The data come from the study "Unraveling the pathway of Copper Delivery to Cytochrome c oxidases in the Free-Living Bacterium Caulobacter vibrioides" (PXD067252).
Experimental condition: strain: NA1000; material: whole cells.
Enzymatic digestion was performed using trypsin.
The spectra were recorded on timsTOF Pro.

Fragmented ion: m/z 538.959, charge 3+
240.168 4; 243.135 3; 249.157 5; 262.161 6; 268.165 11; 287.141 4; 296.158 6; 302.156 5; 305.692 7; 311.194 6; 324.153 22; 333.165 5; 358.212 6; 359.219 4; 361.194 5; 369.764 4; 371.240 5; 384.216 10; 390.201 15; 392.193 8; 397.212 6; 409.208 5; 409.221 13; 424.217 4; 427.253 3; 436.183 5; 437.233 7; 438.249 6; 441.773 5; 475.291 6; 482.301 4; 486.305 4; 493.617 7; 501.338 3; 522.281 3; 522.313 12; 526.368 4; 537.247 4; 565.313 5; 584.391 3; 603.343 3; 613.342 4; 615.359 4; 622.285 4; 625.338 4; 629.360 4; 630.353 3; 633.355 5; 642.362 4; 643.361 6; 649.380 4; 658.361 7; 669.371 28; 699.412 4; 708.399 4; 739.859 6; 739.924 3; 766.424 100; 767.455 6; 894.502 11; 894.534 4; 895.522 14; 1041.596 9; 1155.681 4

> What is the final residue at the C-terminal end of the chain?
Arginine, R.

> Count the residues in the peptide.
13 residues.

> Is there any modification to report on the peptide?
Yes, it is modified: oxidation on M1.

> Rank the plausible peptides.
{"M(+15.99)ALELFKPFIYAR": "confident, 99%"}

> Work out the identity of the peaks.
268.165 b3-CH4SO, 358.212 internal PFI, 392.193 y3-NH3, 397.212 b4-CH4SO, 409.221 y3, 522.313 y4, 633.355 y10-H2O++, 642.362 y10++, 669.371 y5, 766.424 y6, 894.534 y7, 1041.596 y8

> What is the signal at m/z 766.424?
The ion y6 accounts for m/z 766.424: the last 6 residues (PFIYAR), charge 1+.

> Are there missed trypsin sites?
There are none.